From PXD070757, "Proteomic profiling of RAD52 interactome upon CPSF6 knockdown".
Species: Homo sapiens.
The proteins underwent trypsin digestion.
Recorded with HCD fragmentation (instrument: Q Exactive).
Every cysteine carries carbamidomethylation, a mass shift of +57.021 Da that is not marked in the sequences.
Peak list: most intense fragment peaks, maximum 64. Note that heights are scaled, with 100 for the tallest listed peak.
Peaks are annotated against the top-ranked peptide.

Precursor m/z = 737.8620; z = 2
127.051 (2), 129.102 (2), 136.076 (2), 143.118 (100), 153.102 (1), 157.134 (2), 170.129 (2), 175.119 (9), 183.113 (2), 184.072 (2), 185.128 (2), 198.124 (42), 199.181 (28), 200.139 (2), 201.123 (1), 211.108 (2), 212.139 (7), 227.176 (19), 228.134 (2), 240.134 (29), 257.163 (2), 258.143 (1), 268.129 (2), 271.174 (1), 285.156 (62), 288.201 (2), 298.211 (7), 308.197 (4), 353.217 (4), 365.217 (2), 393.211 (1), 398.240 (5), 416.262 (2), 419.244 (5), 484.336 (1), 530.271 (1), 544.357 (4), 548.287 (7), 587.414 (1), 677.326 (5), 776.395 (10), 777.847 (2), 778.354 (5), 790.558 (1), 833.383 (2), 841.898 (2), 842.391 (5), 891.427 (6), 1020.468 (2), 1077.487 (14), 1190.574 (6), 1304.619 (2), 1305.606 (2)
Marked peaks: 143.12 a2, 153.10 b2-H2O, 175.12 y1, 200.14 internal NL-CO, 228.13 internal NL, 257.16 a3, 268.13 b3-NH3, 285.16 b3, 398.24 b4, 1077.49 y9, 1190.57 y10, 1304.62 y11
Candidates:
  VANLEANNNGRM[Oxidation]R [0.90]
Modifications: oxidation on M12
Theoretical neutral mass: 1473.7107 Da
Precursor error: -0.8 ppm
Matched intensity: 47%
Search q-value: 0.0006
Source protein: Receptor-type tyrosine-protein phosphatase beta (PTPRB, P23467)
Protein positions: 380-392
Species: Homo sapiens
Measured neutral mass: 1473.709 Da